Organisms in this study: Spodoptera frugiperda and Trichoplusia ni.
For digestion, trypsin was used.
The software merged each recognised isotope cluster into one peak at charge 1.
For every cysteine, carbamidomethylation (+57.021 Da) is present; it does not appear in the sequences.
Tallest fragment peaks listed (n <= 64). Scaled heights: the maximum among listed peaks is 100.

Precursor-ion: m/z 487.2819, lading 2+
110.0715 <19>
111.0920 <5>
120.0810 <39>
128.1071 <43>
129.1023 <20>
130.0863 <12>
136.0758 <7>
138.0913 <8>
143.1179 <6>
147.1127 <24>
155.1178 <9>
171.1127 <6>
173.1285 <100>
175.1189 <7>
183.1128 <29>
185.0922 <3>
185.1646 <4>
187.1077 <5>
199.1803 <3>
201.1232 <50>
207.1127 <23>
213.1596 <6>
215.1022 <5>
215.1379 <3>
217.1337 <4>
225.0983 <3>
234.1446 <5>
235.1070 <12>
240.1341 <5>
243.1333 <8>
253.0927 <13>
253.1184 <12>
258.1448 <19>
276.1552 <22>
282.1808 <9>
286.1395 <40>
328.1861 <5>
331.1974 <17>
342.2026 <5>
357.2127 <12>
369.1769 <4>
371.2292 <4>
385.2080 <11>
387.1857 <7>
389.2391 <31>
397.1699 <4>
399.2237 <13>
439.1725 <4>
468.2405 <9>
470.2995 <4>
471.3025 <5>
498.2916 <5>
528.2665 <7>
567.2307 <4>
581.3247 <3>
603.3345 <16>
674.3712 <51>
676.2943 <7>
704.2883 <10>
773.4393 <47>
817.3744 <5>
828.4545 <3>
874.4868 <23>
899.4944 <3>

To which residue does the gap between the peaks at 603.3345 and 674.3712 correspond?
The residue matching the gap of 71.0367 is alanine (A), residue mass 71.0371.

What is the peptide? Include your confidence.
{"VTVADVLEK": 0.99}

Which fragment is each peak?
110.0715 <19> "none"
111.0920 <5> "none"
120.0810 <39> "none"
128.1071 <43> "none"
129.1023 <20> "y(1)-H2O"
130.0863 <12> "y(1)-NH3"
136.0758 <7> "none"
138.0913 <8> "none"
143.1179 <6> "int VA-CO"
147.1127 <24> "y(1)"
155.1178 <9> "none"
171.1127 <6> "int VA"
173.1285 <100> "a(2)"
175.1189 <7> "none"
183.1128 <29> "b(2)-H2O"
185.0922 <3> "none"
185.1646 <4> "int VL-CO"
187.1077 <5> "int DV-CO"
199.1803 <3> "none"
201.1232 <50> "b(2)"
207.1127 <23> "none"
213.1596 <6> "int VL"
215.1022 <5> "int DV"
215.1379 <3> "int LE-CO"
217.1337 <4> "none"
225.0983 <3> "none"
234.1446 <5> "none"
235.1070 <12> "none"
240.1341 <5> "none"
243.1333 <8> "int LE"
253.0927 <13> "none"
253.1184 <12> "none"
258.1448 <19> "y(2)-H2O"
276.1552 <22> "y(2)"
282.1808 <9> "b(3)-H2O"
286.1395 <40> "int VAD"
328.1861 <5> "int DVL"
331.1974 <17> "none"
342.2026 <5> "int VLE"
357.2127 <12> "none"
369.1769 <4> "none"
371.2292 <4> "b(4)"
385.2080 <11> "int VADV"
387.1857 <7> "int TVAD"
389.2391 <31> "y(3)"
397.1699 <4> "none"
399.2237 <13> "int ADVL"
439.1725 <4> "none"
468.2405 <9> "b(5)-H2O"
470.2995 <4> "y(4)-H2O"
471.3025 <5> "none"
498.2916 <5> "none"
528.2665 <7> "none"
567.2307 <4> "none"
581.3247 <3> "none"
603.3345 <16> "y(5)"
674.3712 <51> "y(6)"
676.2943 <7> "none"
704.2883 <10> "none"
773.4393 <47> "y(7)"
817.3744 <5> "none"
828.4545 <3> "none"
874.4868 <23> "y(8)"
899.4944 <3> "none"

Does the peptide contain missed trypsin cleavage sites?
No site was missed.

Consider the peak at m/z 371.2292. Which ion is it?
The annotation at m/z 371.2292 is b(4), which stands for the first 4 residues (VTVA), charge 1+.

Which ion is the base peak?
m/z: 173.1285 | Ion: a(2) | Description: the first 2 residues (VT), charge 1+, minus CO